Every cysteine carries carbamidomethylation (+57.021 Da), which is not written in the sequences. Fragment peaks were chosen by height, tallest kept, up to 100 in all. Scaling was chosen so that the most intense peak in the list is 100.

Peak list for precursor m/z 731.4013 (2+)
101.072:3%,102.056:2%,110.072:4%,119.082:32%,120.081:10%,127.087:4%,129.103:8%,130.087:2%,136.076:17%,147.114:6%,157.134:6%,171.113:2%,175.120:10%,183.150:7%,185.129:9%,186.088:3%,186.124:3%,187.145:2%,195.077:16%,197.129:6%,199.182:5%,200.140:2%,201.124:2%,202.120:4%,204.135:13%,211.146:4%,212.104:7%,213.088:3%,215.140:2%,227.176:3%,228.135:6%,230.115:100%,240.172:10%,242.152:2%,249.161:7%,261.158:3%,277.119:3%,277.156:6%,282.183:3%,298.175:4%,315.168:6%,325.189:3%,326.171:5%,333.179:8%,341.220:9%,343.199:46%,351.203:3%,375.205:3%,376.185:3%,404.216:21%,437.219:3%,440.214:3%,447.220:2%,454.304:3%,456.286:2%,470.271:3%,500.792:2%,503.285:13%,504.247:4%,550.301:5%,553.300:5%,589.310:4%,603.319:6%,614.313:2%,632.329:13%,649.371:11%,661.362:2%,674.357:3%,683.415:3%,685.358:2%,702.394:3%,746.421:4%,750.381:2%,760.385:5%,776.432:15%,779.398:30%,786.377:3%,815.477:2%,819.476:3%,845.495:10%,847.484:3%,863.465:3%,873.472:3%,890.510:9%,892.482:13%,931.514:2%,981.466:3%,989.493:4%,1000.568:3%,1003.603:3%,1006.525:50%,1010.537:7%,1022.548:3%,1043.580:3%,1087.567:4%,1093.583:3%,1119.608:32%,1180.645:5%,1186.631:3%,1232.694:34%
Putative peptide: TQLINLFEVAEGK (almost certain)
Modified residues: none; Theoretical neutral mass: 1460.7875 Da; Precursor mass error: +0.4 ppm; Intensity explained: 61%; Bonds covered: 11 of 12; Observed mass: 1460.788 Da; Residues whose order the peaks leave open: T1-Q2
Annotation:
101.072 imm(Q)
102.056 imm(E)
120.081 imm(F)
129.103 y(1)-H2O
130.087 y(1)-NH3
147.114 y(1)
171.113 internal VA
186.124 y(2)-H2O
199.182 internal LI-CO
200.140 internal IN-CO
202.120 a(2)
204.135 y(2)
212.104 b(2)-H2O
213.088 b(2)-NH3
227.176 internal LI
228.135 internal IN
230.115 b(2)
242.152 internal QL
277.119 internal FE
315.168 y(3)-H2O
325.189 b(3)-H2O
326.171 b(3)-NH3
333.179 y(3)
341.220 internal LIN
343.199 b(3)
375.205 internal NLF
404.216 y(4)
454.304 internal LINL
456.286 b(4)
503.285 y(5)
504.247 internal NLFE
553.300 b(5)-NH3
614.313 y(6)-H2O
632.329 y(6)
683.415 b(6)
779.398 y(7)
892.482 y(8)
989.493 y(9)-NH3
1006.525 y(9)
1119.608 y(10)
1232.694 y(11)

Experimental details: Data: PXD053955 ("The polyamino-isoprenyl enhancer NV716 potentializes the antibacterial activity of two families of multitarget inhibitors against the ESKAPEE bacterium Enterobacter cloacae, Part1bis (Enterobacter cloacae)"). This one is from Enterobacter cloacae. Sample conditions: strain: ATCC 23355; material: cell lysate; extract: streptavidin enrichment of click-labelled proteins. Proteins were cut into peptides with trypsin. Measurements were performed with Q Exactive Plus as the instrument. Note that fragments of known charge are reported as if singly charged.